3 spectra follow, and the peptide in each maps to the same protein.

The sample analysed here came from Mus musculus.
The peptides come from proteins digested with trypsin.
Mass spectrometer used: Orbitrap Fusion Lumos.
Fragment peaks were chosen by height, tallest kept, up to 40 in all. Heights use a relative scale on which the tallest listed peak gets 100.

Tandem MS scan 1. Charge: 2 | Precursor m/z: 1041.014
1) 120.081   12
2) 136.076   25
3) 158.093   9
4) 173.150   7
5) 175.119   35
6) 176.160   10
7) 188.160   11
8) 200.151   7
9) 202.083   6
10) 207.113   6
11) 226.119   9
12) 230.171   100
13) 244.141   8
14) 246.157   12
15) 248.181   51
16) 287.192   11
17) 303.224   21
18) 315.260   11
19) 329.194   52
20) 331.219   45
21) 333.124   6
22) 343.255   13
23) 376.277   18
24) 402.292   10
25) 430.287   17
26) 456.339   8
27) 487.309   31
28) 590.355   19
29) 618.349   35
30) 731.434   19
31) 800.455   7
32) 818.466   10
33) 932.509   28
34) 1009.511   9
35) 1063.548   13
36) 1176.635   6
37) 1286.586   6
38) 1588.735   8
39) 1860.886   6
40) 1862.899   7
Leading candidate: [TMT6plex]-TVGMLSNMISFYDM[Oxidation]AR
Probability: 0.98
Next best: none
Identified fragments:
175.12  y1
246.16  y2
331.22  b1
430.29  b2
487.31  b3
618.35  b4
731.43  b5
818.47  b6
932.51  b7
1063.55  b8
1176.64  b9
158.09  y1-NH3
329.19  y3-CH4SO
1286.59  y11-CH4SO
800.46  b6-H2O
303.22  a1
402.29  a2
590.36  a4
202.08  internal-SN
333.12  internal-SNM
120.08  imm(F)
136.08  imm(Y)
230.17  cleaved tag

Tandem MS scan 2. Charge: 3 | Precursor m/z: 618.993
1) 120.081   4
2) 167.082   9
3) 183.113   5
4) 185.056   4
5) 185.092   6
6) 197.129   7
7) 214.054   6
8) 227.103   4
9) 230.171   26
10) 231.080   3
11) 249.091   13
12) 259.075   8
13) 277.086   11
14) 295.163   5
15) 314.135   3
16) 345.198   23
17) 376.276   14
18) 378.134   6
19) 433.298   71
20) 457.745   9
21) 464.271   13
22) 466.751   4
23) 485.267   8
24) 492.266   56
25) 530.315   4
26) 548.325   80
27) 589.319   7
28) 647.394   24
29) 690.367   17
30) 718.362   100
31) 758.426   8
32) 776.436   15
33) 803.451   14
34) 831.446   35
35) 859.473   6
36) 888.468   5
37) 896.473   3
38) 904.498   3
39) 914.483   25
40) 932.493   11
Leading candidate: [TMT6plex]-DFPELTM[Oxidation]EVDGK[TMT6plex]
Probability: 0.99
Next best: none
Identified fragments:
376.28  y1
433.30  y2
548.33  y3
647.39  y4
776.44  y5
345.20  b1
492.27  b2
589.32  b3
718.36  b4
831.45  b5
932.49  b6
530.32  y3-H2O
758.43  y5-H2O
859.47  y6-CH4SO
914.48  b6-H2O
464.27  a2
690.37  a4
803.45  a5
904.50  a6
227.10  internal-PE
231.08  internal-TM[Oxidation]-H2O
249.09  internal-TM[Oxidation]
259.08  internal-M[Oxidation]E-H2O
277.09  internal-M[Oxidation]E
378.13  internal-TM[Oxidation]E
120.08  imm(F)
230.17  cleaved tag

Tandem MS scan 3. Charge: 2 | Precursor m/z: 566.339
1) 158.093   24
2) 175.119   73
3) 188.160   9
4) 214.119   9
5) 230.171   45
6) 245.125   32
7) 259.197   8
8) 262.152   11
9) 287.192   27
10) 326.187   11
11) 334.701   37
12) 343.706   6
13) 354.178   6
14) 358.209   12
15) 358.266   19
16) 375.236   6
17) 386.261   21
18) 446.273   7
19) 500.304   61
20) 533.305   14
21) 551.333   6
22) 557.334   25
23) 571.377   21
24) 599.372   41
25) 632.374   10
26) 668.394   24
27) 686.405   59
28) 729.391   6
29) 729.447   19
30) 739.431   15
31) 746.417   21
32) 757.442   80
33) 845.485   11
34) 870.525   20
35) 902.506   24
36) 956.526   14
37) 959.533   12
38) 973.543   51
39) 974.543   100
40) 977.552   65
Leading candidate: [TMT6plex]-GVNVSALSR
Probability: 0.99
Next best: none
Identified fragments:
175.12  y1
262.15  y2
375.24  y3
446.27  y4
533.31  y5
632.37  y6
746.42  y7
845.49  y8
287.19  b1
386.26  b2
500.30  b3
599.37  b4
686.41  b5
757.44  b6
870.53  b7
158.09  y1-NH3
245.13  y2-NH3
358.21  y3-NH3
729.39  y7-NH3
668.39  b5-H2O
739.43  b6-H2O
259.20  a1
358.27  a2
571.38  a4
729.45  a6
557.33  precursor-H2O(2+)
214.12  internal-VN
230.17  cleaved tag

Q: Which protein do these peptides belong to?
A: V-type proton ATPase catalytic subunit A (Atp6v1a, P50516).

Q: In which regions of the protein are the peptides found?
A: GVNVSALSR (121-129), DFPELTMEVDGK (290-301), TVGMLSNMISFYDMAR (537-552).

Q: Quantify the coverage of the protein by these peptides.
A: Residues covered: 37; residues in the protein: 617; coverage: 6%.